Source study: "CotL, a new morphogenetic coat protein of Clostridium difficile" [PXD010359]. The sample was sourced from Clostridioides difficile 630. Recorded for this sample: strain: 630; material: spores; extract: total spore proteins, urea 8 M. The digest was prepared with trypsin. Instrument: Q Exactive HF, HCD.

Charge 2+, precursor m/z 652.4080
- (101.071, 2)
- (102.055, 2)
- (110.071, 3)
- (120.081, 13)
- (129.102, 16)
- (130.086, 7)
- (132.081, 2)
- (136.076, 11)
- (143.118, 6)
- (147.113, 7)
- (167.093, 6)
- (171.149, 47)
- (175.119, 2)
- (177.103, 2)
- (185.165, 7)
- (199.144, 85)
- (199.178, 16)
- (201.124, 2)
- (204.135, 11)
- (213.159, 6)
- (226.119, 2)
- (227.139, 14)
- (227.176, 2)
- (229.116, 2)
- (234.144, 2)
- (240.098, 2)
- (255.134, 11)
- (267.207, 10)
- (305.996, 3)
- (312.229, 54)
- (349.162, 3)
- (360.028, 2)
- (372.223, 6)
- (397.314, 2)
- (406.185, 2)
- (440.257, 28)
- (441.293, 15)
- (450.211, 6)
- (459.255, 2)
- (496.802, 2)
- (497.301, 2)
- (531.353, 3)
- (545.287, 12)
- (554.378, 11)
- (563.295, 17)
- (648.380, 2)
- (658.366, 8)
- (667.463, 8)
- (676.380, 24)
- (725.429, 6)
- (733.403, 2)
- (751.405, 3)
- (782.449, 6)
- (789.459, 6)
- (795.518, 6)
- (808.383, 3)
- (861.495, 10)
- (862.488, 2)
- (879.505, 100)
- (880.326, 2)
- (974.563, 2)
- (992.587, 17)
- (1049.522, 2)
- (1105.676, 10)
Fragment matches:
| m/z | ion |
|---|---|
| 110.071 | imm(H) |
| 129.102 | y1-H2O+ |
| 130.086 | y1-NH3+ |
| 147.113 | y1+ |
| 171.149 | a2+ |
| 185.165 | VI-CO internal |
| 199.144 | b2+ |
| 204.135 | y2+ |
| 213.159 | VI internal |
| 227.176 | II internal |
| 312.229 | b3+ |
| 349.162 | PGH(+57.02) internal |
| 440.257 | y8++ |
| 450.211 | PGH(+57.02)T internal |
| 496.802 | y9++ |
| 497.301 | y9++ M+1 |
| 531.353 | y5+ |
| 563.295 | PGH(+57.02)TL internal |
| 676.380 | PGH(+57.02)TLI internal |
| 725.429 | y6+ |
| 782.449 | y7+ |
| 861.495 | y8-H2O+ |
| 862.488 | y8-NH3+ |
| 879.505 | y8+ |
| 992.587 | y9+ |
| 1105.676 | y10+ |
Candidate sequences:
  VVIIPGH(+57.02)TLIGK - 90%
PTMs: carbamidomethylation on H7; Share of listed intensity explained: 70%; Bonds covered: 8 of 11; Organism: Clostridioides difficile; Order taken from the database: T8-I10